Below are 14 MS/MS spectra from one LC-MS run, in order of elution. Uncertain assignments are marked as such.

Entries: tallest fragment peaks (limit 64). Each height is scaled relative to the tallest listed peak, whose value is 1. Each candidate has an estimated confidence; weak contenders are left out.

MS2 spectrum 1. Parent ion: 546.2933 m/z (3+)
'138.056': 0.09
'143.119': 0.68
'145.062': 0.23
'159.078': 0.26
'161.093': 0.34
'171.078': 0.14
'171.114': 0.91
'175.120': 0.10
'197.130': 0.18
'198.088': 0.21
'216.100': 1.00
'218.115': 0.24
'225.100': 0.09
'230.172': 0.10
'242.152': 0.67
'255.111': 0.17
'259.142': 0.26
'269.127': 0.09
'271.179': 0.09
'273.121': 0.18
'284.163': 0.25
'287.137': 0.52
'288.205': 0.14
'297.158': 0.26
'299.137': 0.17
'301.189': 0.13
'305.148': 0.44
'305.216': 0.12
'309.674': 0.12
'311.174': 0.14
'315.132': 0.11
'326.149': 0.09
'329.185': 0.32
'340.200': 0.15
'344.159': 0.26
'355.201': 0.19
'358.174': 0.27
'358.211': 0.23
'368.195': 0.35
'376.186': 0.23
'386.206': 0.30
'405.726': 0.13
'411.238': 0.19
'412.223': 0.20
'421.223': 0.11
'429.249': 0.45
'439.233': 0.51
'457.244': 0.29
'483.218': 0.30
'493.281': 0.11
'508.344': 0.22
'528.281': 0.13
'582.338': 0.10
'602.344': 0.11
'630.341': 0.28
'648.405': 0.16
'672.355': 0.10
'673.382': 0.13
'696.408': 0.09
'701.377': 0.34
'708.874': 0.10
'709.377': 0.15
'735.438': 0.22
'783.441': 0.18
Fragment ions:
508.344 y2 +GK(+304.21)
493.281 b2 +(+304.21)-MG
630.341 b3 +H
701.377 b4 +A
648.405 y4-64
602.344 a3
673.382 a4
305.216 cleaved tag
Candidate peptides:
1) (+304.21)-MGHAHSGM(+15.99)GK(+304.21) (prob. 0.65)
2) (+304.21)-MGHAH(+15.99)SGMGK(+304.21) (prob. 0.15)
3) (+304.21)-M(+15.99)GHAHSGMGK(+304.21) (prob. 0.05)

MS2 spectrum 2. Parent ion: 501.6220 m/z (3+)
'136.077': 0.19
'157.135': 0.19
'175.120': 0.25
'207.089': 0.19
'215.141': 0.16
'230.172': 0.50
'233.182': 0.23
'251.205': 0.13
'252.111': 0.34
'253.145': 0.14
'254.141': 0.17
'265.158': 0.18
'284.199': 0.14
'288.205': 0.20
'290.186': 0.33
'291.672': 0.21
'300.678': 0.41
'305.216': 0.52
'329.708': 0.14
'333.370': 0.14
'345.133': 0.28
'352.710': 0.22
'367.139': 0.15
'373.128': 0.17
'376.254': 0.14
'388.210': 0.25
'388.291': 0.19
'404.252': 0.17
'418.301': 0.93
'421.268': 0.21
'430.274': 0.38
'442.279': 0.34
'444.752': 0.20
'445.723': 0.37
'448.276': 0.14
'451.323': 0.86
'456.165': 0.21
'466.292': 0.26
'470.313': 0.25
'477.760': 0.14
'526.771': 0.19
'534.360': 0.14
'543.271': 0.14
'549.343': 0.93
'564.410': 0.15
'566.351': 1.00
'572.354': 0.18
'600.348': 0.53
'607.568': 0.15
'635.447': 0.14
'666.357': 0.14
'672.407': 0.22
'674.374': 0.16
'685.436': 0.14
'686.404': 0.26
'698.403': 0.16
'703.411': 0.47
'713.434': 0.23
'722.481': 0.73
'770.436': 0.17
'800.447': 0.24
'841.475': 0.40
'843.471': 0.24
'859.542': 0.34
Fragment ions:
451.323 y1 +K(+304.21)
566.351 y2 +D
703.411 y3 +H
477.760 y5(2+) +HN
418.301 b1 +(+304.21)-I
549.343 b2 +M
686.404 b3 +H
800.447 b4 +N
526.771 b6(2+) +HD
367.139 internal-NHD
305.216 cleaved tag
Candidate peptides:
1) (+304.21)-IMHNHDK(+304.21) (prob. 0.99)
Modifications: a TMTpro tag on the N-terminus and a TMTpro tag on K7
Formula: C53[13C]14H109N15[15N]4O17S
Explained intensity: 31%

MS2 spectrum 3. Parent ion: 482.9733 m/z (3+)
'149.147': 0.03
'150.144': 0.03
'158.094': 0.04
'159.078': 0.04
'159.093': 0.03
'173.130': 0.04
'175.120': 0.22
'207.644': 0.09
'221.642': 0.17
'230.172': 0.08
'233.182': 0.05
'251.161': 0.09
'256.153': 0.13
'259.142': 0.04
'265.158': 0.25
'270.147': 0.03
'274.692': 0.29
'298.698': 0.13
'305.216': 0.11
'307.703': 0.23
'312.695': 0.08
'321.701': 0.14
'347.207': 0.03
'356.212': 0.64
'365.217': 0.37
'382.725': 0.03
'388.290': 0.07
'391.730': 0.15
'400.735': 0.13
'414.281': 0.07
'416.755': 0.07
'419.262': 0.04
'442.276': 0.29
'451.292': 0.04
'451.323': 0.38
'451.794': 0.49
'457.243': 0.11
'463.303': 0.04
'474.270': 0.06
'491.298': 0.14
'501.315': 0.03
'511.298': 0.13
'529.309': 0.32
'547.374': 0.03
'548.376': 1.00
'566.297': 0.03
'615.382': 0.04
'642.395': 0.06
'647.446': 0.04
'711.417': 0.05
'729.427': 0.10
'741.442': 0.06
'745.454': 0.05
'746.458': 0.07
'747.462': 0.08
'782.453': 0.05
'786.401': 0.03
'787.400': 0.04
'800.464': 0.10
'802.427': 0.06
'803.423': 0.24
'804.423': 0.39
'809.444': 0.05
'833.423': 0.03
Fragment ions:
451.323 y1 +K(+304.21)
548.376 y2 +P
274.692 y2(2+)
647.446 y3 +V
442.276 b1 +(+304.21)-H
221.642 b1(2+)
529.309 b2 +S
265.158 b2(2+)
642.395 b3 +I
321.701 b3(2+)
729.427 b4 +S
365.217 b4(2+)
800.464 b5 +A
400.735 b5(2+)
451.292 y6-17(2+)
511.298 b2-18
256.153 b2-18(2+)
312.695 b3-18(2+)
711.417 b4-18
356.212 b4-18(2+)
782.453 b5-18
391.730 b5-18(2+)
414.281 a1
501.315 a2
159.078 internal-SA
305.216 cleaved tag
Candidate peptides:
1) (+304.21)-HSISAVPK(+304.21) (prob. 0.99)
Modifications: a TMTpro tag on the N-terminus and a TMTpro tag on K8
Formula: C53[13C]14H113N13[15N]4O17
Explained intensity: 60%

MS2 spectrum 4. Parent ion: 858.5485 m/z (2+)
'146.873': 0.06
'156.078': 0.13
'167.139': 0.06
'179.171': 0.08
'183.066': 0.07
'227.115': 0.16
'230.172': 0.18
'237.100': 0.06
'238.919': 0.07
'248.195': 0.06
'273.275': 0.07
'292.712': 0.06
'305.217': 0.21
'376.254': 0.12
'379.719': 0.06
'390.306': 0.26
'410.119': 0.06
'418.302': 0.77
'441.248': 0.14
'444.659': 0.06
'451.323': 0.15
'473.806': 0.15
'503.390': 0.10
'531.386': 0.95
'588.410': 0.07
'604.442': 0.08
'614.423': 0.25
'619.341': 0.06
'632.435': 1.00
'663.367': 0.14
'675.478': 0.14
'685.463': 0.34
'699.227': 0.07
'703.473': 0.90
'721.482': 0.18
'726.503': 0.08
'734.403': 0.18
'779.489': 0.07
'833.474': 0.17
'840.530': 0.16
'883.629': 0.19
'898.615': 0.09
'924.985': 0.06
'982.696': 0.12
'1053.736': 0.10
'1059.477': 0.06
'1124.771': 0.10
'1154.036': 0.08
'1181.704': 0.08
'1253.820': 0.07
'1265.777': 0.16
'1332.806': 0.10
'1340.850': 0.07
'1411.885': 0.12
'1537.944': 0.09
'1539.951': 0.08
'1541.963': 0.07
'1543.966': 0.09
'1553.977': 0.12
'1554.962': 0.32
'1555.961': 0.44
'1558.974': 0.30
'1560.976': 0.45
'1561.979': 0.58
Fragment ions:
451.323 y1 +K(+304.21)
883.629 y2 +K(+304.21)
982.696 y3 +V
1053.736 y4 +A
1124.771 y5 +A
1253.820 y6 +E
1340.850 y7 +S
376.254 b1 +(+304.21)-A
663.367 b4 +SEA
734.403 b5 +A
833.474 b6 +V
1265.777 b7 +K(+304.21)
305.217 cleaved tag
Candidate peptides:
1) (+304.21)-ASEAAVK(+304.21)K(+304.21) (prob. 0.90)
Modifications: a TMTpro tag on the N-terminus, a TMTpro tag on K7 and a TMTpro tag on K8
Formula: C58[13C]21H137N13[15N]6O21
Explained intensity: 15%

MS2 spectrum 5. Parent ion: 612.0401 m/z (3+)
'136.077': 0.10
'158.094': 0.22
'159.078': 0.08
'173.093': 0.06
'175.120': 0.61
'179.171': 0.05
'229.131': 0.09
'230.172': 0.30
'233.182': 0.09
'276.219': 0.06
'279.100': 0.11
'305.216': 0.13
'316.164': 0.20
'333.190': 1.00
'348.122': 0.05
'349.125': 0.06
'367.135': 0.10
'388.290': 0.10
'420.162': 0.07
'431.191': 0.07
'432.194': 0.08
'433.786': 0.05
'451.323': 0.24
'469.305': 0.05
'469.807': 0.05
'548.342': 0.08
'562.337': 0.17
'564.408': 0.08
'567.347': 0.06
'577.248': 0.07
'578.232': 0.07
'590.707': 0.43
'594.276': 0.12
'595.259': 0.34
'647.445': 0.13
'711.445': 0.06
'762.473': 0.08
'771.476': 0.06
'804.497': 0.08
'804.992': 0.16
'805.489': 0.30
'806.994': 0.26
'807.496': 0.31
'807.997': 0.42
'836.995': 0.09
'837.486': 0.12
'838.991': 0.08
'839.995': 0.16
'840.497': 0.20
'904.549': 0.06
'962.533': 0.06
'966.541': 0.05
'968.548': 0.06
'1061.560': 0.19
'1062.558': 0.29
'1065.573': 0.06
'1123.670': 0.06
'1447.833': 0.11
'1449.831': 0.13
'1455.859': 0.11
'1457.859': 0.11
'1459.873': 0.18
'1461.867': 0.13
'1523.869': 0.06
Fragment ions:
451.323 y1 +K(+304.21)
564.408 y2 +L
711.445 y3 +M(+15.99)
968.548 y6 +AAD
433.786 b2(2+) +(+304.21)-K(+304.21)E
469.305 b3(2+) +A
1123.670 b5 +AD
562.337 b5(2+)
647.445 y3-64
762.473 y4-64
904.549 y6-64
590.707 p-64(3+)
305.216 cleaved tag
469.807 b3(2+) iso1
Candidate peptides:
1) (+304.21)-K(+304.21)EAADM(+15.99)LK(+304.21) (prob. 0.90)
Modifications: a TMTpro tag on the N-terminus, a TMTpro tag on K1, oxidation on M6 and a TMTpro tag on K8
Formula: C62[13C]21H143N13[15N]6O23S
Explained intensity: 17%

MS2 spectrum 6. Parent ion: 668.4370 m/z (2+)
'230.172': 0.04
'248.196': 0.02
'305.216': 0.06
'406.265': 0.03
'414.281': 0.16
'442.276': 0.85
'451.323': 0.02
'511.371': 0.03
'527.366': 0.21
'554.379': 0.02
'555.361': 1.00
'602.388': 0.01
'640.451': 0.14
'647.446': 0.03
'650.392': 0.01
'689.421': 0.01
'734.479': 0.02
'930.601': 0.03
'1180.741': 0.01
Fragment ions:
451.323 y1 +K(+304.21)
647.446 y3 +PV
734.479 y4 +S
930.601 y6 +PV
406.265 b1 +(+304.21)-T
602.388 b3 +PV
689.421 b4 +S
305.216 cleaved tag
Candidate peptides:
1) (+304.21)-TPVSPVK(+304.21) (prob. 0.90)
Modifications: a TMTpro tag on the N-terminus and a TMTpro tag on K7
Formula: C49[13C]14H108N10[15N]4O16
Explained intensity: 8%

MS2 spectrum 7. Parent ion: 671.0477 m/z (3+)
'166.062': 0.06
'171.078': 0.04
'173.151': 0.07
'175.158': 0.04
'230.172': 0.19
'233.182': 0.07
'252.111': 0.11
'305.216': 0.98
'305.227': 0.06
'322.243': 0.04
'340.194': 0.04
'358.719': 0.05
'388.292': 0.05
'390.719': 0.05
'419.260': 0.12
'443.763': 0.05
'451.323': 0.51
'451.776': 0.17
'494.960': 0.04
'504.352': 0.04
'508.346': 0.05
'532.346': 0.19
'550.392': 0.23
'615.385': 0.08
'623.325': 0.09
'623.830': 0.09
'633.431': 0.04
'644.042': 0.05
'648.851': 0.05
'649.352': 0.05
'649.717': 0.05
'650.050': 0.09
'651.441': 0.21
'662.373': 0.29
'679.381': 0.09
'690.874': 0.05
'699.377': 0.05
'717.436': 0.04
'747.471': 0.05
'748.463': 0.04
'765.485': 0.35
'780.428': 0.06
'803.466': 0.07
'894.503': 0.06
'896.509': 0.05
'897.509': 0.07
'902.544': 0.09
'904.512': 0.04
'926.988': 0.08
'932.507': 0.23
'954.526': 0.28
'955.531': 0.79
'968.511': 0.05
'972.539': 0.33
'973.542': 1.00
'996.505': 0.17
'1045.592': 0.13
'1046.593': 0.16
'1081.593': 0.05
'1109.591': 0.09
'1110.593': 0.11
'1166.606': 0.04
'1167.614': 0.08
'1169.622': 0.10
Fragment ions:
451.323 y1 +K(+304.21)
550.392 y2 +V
651.441 y3 +T
765.485 y4 +N
902.544 y5 +H
451.776 y5(2+)
419.260 b1 +(+304.21)-N
532.346 b2 +L
679.381 b3 +M(+15.99)
780.428 b4 +T
996.505 b6 +SE
1109.591 b7 +I
623.830 b8(2+) +H
633.431 y3-18
747.471 y4-18
748.463 y4-17
615.385 b3-64
803.466 b5-64
932.507 b6-64
1045.592 b7-64
504.352 a2
968.511 a6
1081.593 a7
649.717 p-64(3+)
305.216 cleaved tag
650.050 p-64(3+) iso1
1046.593 b7-64 iso1
1110.593 b7 iso1
Candidate peptides:
1) (+304.21)-NLM(+15.99)TSEIHNTVK(+304.21) (prob. 0.99)
Modifications: a TMTpro tag on the N-terminus, oxidation on M3 and a TMTpro tag on K12
Formula: C74[13C]14H149N19[15N]4O27S
Explained intensity: 50%

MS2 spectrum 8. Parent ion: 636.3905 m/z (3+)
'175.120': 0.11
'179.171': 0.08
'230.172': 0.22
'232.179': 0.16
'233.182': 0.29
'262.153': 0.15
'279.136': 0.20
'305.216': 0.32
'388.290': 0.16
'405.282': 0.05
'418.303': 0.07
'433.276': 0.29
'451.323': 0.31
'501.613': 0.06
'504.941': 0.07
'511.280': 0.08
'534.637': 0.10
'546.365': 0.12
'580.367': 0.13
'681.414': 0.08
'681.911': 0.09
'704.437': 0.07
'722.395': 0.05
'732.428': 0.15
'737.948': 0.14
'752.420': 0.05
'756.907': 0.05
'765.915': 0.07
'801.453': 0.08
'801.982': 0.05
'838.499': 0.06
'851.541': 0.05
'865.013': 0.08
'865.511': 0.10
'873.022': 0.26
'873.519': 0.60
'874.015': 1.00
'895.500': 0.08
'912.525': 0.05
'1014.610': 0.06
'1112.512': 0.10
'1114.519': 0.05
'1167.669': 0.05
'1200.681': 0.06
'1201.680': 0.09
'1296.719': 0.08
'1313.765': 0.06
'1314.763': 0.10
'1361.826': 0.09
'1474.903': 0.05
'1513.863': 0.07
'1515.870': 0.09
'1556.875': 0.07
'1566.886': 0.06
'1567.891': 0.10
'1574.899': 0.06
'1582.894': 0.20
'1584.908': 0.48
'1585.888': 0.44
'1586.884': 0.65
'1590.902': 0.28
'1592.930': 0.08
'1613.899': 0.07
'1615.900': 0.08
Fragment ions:
451.323 y1 +K(+304.21)
580.367 y2 +E
1361.826 y6
681.414 y6(2+)
1474.903 y7 +L
737.948 y7(2+)
433.276 b1 +(+304.21)-Q
546.365 b2 +L
732.428 b4 +GE
895.500 b5 +Y
405.282 a1
704.437 a4
305.216 cleaved tag
681.911 y6(2+) iso1
Candidate peptides:
1) (+304.21)-QLGEYK(+304.21)EK(+304.21) (prob. 0.90)
Modifications: a TMTpro tag on the N-terminus, a TMTpro tag on K6 and a TMTpro tag on K8
Formula: C68[13C]21H146N14[15N]6O24
Explained intensity: 20%

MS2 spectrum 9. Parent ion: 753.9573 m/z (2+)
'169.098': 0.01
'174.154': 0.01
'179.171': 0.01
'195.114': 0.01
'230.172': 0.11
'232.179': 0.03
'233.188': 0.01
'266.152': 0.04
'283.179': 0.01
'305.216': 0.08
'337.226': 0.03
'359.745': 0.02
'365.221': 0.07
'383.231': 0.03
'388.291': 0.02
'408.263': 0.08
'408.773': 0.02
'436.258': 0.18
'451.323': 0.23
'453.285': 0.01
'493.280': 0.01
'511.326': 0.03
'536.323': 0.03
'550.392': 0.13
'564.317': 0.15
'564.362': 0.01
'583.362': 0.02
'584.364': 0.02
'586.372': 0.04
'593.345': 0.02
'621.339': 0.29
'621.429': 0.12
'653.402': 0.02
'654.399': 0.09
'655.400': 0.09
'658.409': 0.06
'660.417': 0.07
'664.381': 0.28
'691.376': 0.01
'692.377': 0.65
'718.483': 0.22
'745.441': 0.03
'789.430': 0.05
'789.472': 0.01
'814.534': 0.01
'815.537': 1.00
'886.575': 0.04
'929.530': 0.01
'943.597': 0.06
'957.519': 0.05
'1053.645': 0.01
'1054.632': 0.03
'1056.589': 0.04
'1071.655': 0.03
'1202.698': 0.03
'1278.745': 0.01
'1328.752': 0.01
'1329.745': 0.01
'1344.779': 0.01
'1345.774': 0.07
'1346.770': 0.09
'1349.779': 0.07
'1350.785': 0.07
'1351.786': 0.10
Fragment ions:
451.323 y1 +K(+304.21)
550.392 y2 +V
621.429 y3 +A
718.483 y4 +P
359.745 y4(2+)
815.537 y5 +P
886.575 y6 +A
943.597 y7 +G
1071.655 y8 +Q
436.258 b1 +(+304.21)-M
564.317 b2 +Q
621.339 b3 +G
692.377 b4 +A
789.430 b5 +P
957.519 b7 +PA
1056.589 b8 +V
1054.632 y8-17
408.263 a1
593.345 a3
664.381 a4
929.530 a7
745.441 p-17(2+)
169.098 internal-AP
195.114 internal-PP
266.152 internal-APP
365.221 internal-PPAV
305.216 cleaved tag
Candidate peptides:
1) (+304.21)-MQGAPPAVK(+304.21) (prob. 0.99)
Modifications: a TMTpro tag on the N-terminus and a TMTpro tag on K9
Formula: C55[13C]14H117N13[15N]4O17S
Explained intensity: 75%

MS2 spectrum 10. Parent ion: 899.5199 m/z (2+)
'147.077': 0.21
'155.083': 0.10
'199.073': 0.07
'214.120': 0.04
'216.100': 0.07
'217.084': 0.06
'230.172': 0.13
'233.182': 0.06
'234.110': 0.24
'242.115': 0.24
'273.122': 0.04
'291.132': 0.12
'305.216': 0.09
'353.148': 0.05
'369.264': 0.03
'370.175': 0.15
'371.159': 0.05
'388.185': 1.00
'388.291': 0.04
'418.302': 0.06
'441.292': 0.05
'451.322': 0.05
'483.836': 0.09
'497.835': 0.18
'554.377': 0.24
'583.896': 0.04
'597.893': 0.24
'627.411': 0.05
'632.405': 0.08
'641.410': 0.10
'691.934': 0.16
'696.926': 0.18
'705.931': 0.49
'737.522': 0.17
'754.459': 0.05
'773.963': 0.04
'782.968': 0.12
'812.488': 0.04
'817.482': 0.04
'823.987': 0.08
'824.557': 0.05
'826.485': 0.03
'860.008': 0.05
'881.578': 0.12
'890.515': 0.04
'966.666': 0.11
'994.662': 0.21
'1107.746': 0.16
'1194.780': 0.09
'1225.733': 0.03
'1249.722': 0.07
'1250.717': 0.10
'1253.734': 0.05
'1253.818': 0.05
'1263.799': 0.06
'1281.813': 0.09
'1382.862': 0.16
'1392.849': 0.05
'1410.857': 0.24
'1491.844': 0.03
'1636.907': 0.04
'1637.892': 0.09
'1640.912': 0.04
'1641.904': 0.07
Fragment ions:
147.077 y1 +Q
234.110 y2 +S
291.132 y3 +G
388.185 y4 +P
737.522 b1 +(+304.21)-K(+304.21)
824.557 b2 +S
881.578 b3 +G
994.662 b4 +I
1107.746 b5 +L
1194.780 b6 +S
597.893 b6(2+)
1281.813 b7 +S
641.410 b7(2+)
1410.857 b8 +E
705.931 b8(2+)
754.459 b9(2+) +P
782.968 b10(2+) +G
826.485 b11(2+) +S
216.100 y2-18
217.084 y2-17
273.122 y3-18
370.175 y4-18
371.159 y4-17
1263.799 b7-18
632.405 b7-18(2+)
1392.849 b8-18
696.926 b8-18(2+)
773.963 b10-18(2+)
817.482 b11-18(2+)
966.666 a4
1253.818 a7
1382.862 a8
890.515 p-18(2+)
155.083 internal-PG
242.115 internal-PGS
305.216 cleaved tag
Candidate peptides:
1) (+304.21)-K(+304.21)SGILSSEPGSQ (prob. 0.99)
Modifications: a TMTpro tag on the N-terminus and a TMTpro tag on K1
Formula: C65[13C]14H134N16[15N]4O26
Explained intensity: 72%

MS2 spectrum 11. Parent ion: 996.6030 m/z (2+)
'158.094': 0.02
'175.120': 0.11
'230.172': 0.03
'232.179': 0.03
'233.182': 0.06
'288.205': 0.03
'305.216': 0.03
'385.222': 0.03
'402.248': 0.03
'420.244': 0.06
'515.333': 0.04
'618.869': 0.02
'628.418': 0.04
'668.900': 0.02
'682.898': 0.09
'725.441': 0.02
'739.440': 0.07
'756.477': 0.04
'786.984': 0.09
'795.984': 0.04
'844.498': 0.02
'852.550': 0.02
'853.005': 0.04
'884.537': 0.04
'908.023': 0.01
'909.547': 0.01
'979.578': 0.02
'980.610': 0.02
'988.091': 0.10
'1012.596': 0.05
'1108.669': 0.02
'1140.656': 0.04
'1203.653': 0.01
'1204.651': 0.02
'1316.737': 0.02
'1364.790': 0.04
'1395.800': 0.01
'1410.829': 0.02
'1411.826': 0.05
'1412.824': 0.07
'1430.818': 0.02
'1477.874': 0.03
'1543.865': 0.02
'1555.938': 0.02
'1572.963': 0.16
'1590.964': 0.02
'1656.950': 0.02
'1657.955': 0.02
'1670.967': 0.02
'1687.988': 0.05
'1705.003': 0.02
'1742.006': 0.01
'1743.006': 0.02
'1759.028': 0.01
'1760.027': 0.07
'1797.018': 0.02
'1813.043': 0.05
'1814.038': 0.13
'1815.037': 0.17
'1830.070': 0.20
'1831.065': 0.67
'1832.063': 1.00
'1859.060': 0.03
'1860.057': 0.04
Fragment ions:
175.120 y1 +R
288.205 y2 +L
402.248 y3 +N
515.333 y4 +L
628.418 y5 +L
756.477 y6 +Q
884.537 y7 +Q
1012.596 y8 +Q
1140.656 y9 +Q
1572.963 y10 +K(+304.21)
786.984 y10(2+)
420.244 b1 +(+304.21)-D
852.550 b2 +K(+304.21)
980.610 b3 +Q
1108.669 b4 +Q
618.869 b5(2+) +Q
1364.790 b6 +Q
682.898 b6(2+)
1477.874 b7 +L
739.440 b7(2+)
1590.964 b8 +L
795.984 b8(2+)
1705.003 b9 +N
853.005 b9(2+)
909.547 b10(2+) +L
158.094 y1-17
385.222 y3-17
1555.938 y10-17
1687.988 b9-17
844.498 b9-17(2+)
988.091 p-17(2+)
305.216 cleaved tag
Candidate peptides:
1) (+304.21)-DK(+304.21)QQQQLLNLR (prob. 0.99)
Modifications: a TMTpro tag on the N-terminus and a TMTpro tag on K2
Formula: C74[13C]14H152N22[15N]4O25
Explained intensity: 33%

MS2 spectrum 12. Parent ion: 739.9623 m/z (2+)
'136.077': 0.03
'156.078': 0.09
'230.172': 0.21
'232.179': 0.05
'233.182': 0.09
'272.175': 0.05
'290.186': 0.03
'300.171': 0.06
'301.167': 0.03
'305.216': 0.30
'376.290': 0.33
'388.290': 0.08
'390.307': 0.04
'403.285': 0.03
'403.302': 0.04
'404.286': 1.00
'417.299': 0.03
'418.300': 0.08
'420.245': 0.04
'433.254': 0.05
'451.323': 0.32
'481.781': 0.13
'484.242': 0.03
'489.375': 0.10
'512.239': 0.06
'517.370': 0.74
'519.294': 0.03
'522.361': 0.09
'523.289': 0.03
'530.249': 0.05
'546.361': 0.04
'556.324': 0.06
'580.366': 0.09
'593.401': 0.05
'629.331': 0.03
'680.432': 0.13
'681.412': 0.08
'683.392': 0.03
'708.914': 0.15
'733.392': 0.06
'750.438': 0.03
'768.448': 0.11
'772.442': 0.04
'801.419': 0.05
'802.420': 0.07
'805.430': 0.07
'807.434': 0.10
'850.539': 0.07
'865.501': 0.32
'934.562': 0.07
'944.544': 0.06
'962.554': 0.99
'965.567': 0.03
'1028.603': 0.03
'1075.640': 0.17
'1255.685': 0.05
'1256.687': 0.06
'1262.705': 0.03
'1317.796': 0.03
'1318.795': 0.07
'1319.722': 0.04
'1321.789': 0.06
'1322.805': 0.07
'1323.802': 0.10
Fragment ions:
451.323 y1 +K(+304.21)
580.366 y2 +E
681.412 y3 +T
768.448 y4 +S
865.501 y5 +P
433.254 y5(2+)
962.554 y6 +P
481.781 y6(2+)
1075.640 y7 +L
404.286 b1 +(+304.21)-V
517.370 b2 +L
1028.603 b7
750.438 y4-18
944.544 y6-18
376.290 a1
489.375 a2
512.239 internal-PPSTE
305.216 cleaved tag
Candidate peptides:
1) (+304.21)-VLPPSTEK(+304.21) (prob. 0.99)
Modifications: a TMTpro tag on the N-terminus and a TMTpro tag on K8
Formula: C55[13C]14H117N11[15N]4O19
Explained intensity: 64%

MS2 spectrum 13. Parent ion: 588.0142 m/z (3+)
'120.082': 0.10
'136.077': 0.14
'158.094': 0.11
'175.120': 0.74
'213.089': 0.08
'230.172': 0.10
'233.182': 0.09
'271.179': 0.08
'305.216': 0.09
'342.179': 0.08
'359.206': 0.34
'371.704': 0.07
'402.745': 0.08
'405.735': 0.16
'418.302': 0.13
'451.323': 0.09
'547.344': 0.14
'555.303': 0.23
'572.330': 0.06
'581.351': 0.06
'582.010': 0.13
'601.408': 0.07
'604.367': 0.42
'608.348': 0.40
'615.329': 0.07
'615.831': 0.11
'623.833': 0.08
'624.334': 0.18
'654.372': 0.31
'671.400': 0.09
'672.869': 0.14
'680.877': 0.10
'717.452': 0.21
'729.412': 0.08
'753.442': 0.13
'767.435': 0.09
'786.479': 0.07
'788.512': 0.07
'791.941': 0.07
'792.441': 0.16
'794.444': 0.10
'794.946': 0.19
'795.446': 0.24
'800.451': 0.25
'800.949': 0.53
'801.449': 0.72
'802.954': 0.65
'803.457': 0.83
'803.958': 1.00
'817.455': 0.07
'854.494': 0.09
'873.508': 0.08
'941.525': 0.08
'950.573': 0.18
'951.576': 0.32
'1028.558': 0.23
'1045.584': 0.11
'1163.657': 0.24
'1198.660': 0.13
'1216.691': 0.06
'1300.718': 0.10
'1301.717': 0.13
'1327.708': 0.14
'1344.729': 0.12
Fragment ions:
175.120 y1 +R
359.206 y3 +PS
572.330 y5 +GR
671.400 y6 +V
1045.584 y10
608.348 y12(2+) +GL
1344.729 y13 +E
672.869 y13(2+)
418.302 b1 +(+304.21)-I
547.344 b2 +E
604.367 b3 +G
717.452 b4 +L
158.094 y1-17
342.179 y3-17
555.303 y5-17
654.372 y6-17
753.442 y7-17
854.494 y8-17
941.525 y9-17
1028.558 y10-17
1198.660 y12-17
1327.708 y13-17
786.479 b5-18
873.508 b6-18
582.010 p-18(3+)
305.216 cleaved tag
Candidate peptides:
1) (+304.21)-IEGLSSTVVGRPSR (prob. 0.99)
Modifications: a TMTpro tag on the N-terminus
Formula: C69[13C]7H133N21[15N]2O24
Explained intensity: 38%

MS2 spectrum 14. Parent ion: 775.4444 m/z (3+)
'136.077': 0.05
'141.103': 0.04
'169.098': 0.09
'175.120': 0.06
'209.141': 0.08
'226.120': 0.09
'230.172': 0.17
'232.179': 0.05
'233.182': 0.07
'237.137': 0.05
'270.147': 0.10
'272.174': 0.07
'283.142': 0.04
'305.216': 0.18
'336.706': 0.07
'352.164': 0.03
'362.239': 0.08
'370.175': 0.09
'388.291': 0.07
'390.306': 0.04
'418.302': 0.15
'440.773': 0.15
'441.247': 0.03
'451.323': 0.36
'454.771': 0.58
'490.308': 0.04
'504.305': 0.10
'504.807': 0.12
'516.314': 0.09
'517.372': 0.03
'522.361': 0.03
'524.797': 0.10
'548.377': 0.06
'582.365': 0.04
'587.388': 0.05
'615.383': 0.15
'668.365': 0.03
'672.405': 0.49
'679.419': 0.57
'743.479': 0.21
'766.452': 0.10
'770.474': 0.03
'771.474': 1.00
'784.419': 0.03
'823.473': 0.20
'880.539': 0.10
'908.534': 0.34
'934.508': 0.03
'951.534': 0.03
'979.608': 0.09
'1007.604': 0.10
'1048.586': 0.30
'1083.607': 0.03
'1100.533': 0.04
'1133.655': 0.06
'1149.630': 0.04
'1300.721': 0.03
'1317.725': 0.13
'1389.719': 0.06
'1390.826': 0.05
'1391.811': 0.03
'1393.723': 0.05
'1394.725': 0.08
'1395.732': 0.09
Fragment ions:
451.323 y1 +K(+304.21)
582.365 y2 +M
679.419 y3 +P
766.452 y4 +S
823.473 y5 +G
951.534 y6 +Q
1048.586 y7 +P
524.797 y7(2+)
1149.630 y8 +T
1317.725 y10 +PA
362.239 b1 +(+304.21)-G
516.314 b3 +PG
615.383 b4 +V
672.405 b5 +G
771.474 b6 +V
908.534 b7 +H
454.771 b7(2+)
1007.604 b8 +V
504.305 b8(2+)
934.508 y6-17
587.388 a4
743.479 a6
880.539 a7
979.608 a8
141.103 internal-PA-28
169.098 internal-PA
209.141 internal-VH-28
226.120 internal-PQ
237.137 internal-VH
270.147 internal-PAT
283.142 internal-PQG
370.175 internal-PQGS
305.216 cleaved tag
504.807 b8(2+) iso1
Candidate peptides:
1) (+304.21)-GPGVGVHVPATPQGSPMK(+304.21) (prob. 0.99)
Modifications: a TMTpro tag on the N-terminus and a TMTpro tag on K18
Formula: C91[13C]14H172N24[15N]4O28S
Explained intensity: 78%

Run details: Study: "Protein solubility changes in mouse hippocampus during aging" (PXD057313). Taxonomy: Mus musculus. Experimental condition: run type: fraction series; material: hippocampus; fraction: 6. Enzymatic digestion was performed using trypsin. Instrument and fragmentation method: Orbitrap Exploris 480, HCD.